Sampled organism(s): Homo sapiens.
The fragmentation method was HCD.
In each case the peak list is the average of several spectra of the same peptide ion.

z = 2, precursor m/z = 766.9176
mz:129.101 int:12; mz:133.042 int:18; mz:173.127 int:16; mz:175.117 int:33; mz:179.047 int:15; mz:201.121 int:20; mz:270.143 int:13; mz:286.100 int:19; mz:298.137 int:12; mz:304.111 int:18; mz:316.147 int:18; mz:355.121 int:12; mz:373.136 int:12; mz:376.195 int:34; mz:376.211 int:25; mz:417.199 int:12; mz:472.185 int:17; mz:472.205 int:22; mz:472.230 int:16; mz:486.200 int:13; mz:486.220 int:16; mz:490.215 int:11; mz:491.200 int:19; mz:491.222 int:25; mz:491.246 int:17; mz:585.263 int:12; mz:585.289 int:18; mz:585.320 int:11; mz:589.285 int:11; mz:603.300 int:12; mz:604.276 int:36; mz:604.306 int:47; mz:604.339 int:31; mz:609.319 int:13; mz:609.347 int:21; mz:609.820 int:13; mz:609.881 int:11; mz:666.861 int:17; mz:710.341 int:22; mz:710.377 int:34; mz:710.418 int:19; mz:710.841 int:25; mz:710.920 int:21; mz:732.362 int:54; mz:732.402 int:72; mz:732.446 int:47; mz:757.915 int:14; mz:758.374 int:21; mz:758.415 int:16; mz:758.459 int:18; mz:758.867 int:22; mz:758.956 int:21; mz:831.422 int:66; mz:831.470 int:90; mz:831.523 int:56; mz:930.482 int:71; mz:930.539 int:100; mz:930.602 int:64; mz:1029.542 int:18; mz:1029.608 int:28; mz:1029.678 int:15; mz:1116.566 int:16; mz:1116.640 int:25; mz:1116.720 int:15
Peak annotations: 175.117: y1 +R | 376.195: y3 +NS | 491.222: y4 +D | 604.306: y5 +L | 732.402: y6 +K | 831.470: y7 +V | 930.539: y8 +V | 1029.608: y9 +V | 1116.640: y10 +S | 609.347: y11++ +T | 666.861: y12++ +D | 710.377: y13++ +S | 201.121: b2 +IS | 417.199: b4 +DT | 603.300: b6 +SV | 298.137: b3-H2O | 486.220: b5-H2O | 585.289: b6-H2O | 173.127: a2 | 757.915: prec-H2O++ | 286.100: SDT-H2O internal | 304.111: SDT internal | 758.415: prec-H2O++ iso1
ID: ISDTSVVVKLDNSR (prob. 0.99)
Theoretical neutral mass: 1531.8206 Da
Matched intensity: 42%
Bonds covered: 12 of 13
Order not fixed by the main ion series: N12-S13